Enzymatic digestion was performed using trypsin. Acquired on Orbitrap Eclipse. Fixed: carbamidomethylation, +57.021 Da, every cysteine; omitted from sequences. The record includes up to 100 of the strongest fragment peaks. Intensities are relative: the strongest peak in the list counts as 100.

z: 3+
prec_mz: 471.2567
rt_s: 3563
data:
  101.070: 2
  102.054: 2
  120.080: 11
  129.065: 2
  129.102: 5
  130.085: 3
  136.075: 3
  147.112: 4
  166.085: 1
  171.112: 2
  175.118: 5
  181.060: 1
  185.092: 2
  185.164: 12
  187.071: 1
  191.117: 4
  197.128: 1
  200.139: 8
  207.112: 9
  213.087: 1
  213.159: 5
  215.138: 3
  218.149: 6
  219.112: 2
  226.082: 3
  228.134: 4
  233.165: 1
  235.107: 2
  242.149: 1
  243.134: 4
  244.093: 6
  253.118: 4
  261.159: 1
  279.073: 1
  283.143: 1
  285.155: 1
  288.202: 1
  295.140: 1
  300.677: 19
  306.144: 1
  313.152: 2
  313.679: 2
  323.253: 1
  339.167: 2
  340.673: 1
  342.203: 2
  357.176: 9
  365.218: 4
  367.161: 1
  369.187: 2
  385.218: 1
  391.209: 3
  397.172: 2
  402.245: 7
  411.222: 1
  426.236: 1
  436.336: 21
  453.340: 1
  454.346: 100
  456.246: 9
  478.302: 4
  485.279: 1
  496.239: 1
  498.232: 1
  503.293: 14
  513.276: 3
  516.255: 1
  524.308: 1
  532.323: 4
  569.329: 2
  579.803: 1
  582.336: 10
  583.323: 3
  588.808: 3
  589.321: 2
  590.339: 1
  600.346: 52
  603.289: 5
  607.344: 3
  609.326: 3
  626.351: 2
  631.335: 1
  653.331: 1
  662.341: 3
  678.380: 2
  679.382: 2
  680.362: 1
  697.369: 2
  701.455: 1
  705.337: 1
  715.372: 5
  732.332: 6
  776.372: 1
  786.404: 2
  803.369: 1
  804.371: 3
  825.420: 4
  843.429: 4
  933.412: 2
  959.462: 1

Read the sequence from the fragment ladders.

The precursor sits at m/z 471.2567 with charge 3+, so the neutral mass is 1410.748 Da.

y ions, from the C-terminus, starting at water plus a proton (19.018):
y1 175.118: +156.100 = R
y2 288.202: +113.084 = L/I
y3 402.245: +114.043 = N
y4 503.293: +101.048 = T
y5 600.346: +97.053 = P
y6 715.372: +115.026 = D
y7 786.404: +71.032 = A
y8 843.429: +57.025 = G
Last y ion to whole peptide (MH+): 568.33 = an unassigned stretch

Here is the b series, read from the N-terminus and starting from a proton (1.007):
b2 213.159: +212.152 = maybe L/I + V; order not shown
b3 342.203: +129.044 = E
b4 456.246: +114.043 = N
b5 569.329: +113.083 = L/I
b6 626.351: +57.022 = G

Together the steps give [212.152 Da]ENLGADPTNLR, with each open stretch written as its mass. L stands for leucine or isoleucine, which have the same mass.

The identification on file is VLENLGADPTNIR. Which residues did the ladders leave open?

212.152 Da is VL, whose residues add up to 212.152.
Total: 1410.747 Da calculated, 1410.748 Da from the precursor.

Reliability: very strong
Fragment ions:
* 102.054 = immonium E
* 175.118 = y1
* 185.164 = a2
* 213.159 = b2
* 242.149 = LGA internal
* 244.093 = GAD internal
* 285.155 = NLG internal
* 288.202 = y2
* 295.140 = PTN-H2O internal
* 300.677 = y5²⁺
* 313.152 = PTN internal
* 339.167 = LEN-H2O internal
* 342.203 = b3
* 357.176 = LEN internal
* 385.218 = y3-NH3
* 402.245 = y3
* 426.236 = PTNI internal
* 456.246 = b4
* 485.279 = y4-H2O
* 503.293 = y4
* 569.329 = b5
* 582.336 = y5-H2O
* 583.323 = y5-NH3
* 600.346 = y5
* 609.326 = b6-NH3
* 626.351 = b6
* 679.382 = b7-H2O
* 680.362 = b7-NH3
* 697.369 = y6-H2O
* 715.372 = y6
* 786.404 = y7
* 825.420 = y8-H2O
* 843.429 = y8
Likely co-fragmented peptide: SFRPDEAELFAK [z=3] - y1 147.112, y2 218.149, b2 235.107, y3 365.218, b3 391.209, y4 478.302, b5 603.289, y5 607.344, y6 678.380, b6 732.332, b7 803.369